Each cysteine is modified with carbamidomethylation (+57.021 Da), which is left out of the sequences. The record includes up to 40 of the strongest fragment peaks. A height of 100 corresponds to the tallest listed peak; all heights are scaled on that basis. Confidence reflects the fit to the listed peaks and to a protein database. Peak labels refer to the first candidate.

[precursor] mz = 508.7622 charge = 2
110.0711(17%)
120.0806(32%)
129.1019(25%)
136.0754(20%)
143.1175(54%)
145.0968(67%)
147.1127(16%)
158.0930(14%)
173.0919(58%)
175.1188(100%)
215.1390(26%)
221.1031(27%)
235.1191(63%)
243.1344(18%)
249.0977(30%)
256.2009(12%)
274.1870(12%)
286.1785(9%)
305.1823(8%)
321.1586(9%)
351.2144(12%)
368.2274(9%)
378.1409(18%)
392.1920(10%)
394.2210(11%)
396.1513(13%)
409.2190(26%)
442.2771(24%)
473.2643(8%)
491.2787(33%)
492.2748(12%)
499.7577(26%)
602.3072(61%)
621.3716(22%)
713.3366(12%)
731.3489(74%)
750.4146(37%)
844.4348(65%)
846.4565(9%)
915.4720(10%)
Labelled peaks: 175.1188 -> y1+ | 442.2771 -> y4+ | 602.3072 -> y5+ | 731.3489 -> y6+ | 844.4348 -> y7+ | 915.4720 -> y8+ | 173.0919 -> b2+ | 286.1785 -> b3+ | 158.0930 -> y1-NH3+ | 368.2274 -> y3-NH3+ | 713.3366 -> y6-H2O+ | 145.0968 -> a2+ | 499.7577 -> p-H2O++ | 215.1390 -> internal-LE-CO | 243.1344 -> internal-LE
Rank 1: TALECGPLR, probability 0.99
PTMs: only the fixed ones
Mass error: -2.2 ppm
Explained intensity: 52%
Bond coverage: 6 of 8
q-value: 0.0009
Precursor neutral mass: 1015.510 Da

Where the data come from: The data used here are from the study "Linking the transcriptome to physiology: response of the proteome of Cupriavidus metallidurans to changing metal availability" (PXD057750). The sample analysed here came from Cupriavidus metallidurans CH34. Experimental condition: medium: Tris-buffered mineral salt medium with sodium gluconate. Digestion: trypsin. MS2 spectra: HCD, acquired on Orbitrap Exploris 480.